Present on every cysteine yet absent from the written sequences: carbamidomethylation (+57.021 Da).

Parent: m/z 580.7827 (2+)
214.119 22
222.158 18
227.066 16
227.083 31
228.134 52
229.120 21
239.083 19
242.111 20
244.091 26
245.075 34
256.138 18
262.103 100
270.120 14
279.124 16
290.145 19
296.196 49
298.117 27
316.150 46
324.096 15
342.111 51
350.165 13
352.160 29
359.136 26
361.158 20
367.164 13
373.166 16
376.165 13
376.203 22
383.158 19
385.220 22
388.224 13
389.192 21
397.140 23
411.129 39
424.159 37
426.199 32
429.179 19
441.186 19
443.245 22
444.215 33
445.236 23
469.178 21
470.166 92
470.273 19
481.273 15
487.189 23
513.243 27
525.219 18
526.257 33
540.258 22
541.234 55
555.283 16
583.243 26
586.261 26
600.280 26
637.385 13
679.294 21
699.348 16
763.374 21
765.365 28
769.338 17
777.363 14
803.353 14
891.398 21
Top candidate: VQWGDLSLDQ
Conf.: fairly confident, 90%
Formula: C51H77N13O18
Calculated mass: 1159.5510 Da
Precursor error: -0.1 ppm
Matched intensity: 18%
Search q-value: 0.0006
Neutral mass: 1159.551 Da
Peak identities:
228.134: b2
244.091: y2-H2O
245.075: y2-NH3
262.103: y2
444.215: y4-H2O
586.261: b5
699.348: b6
769.338: b7-NH3

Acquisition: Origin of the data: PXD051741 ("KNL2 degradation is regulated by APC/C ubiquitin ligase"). Sample origin: Arabidopsis thaliana. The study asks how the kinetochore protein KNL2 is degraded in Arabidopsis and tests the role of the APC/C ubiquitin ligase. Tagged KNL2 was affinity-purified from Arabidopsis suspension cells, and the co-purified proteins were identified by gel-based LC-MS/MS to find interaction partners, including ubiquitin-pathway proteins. Sample conditions: extract: IgG bead affinity purification, in-gel tryptic digest. Proteins were proteolysed with trypsin. The mass spectrometer used for acquisition was maXis.